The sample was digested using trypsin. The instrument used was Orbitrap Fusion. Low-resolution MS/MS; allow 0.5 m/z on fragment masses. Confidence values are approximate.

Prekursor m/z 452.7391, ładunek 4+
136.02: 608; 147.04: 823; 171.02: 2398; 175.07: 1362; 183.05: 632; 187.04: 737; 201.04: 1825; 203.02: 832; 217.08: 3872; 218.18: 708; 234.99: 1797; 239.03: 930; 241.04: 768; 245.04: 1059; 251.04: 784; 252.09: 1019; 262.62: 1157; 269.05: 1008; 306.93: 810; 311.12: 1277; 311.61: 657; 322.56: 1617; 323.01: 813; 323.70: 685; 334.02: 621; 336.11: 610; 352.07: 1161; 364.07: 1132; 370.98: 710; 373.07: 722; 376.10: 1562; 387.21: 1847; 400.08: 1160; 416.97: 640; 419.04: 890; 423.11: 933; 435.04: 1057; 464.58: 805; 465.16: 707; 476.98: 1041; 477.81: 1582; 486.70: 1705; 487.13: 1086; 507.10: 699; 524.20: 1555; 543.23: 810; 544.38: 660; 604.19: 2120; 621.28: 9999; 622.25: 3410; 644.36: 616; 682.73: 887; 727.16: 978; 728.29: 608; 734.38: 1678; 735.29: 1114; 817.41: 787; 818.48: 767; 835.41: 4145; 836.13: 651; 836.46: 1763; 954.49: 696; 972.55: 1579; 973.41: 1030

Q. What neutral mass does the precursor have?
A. 1806.927 Da, obtained as 4 × (m/z − 1.00728).

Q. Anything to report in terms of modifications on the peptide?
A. No, none.

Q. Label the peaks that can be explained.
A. y1 175.07, y3 387.21, y4 524.20, y4 2+ 262.62, y5 621.28, y5 2+ 311.12, y6 734.38, y7 835.41, y8 972.55, y8 2+ 486.70, b2 217.08, y8-H2O 954.49, y5 13C 622.25

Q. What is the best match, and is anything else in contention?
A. TDIPFMMHTIPHLVR
Conf.: 0.99

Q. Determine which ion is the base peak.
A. That peak, m/z 621.28, is y5: the last 5 residues (PHLVR), charge 1+.

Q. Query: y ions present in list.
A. y1, y3, y4, y5, y6, y7 and y8.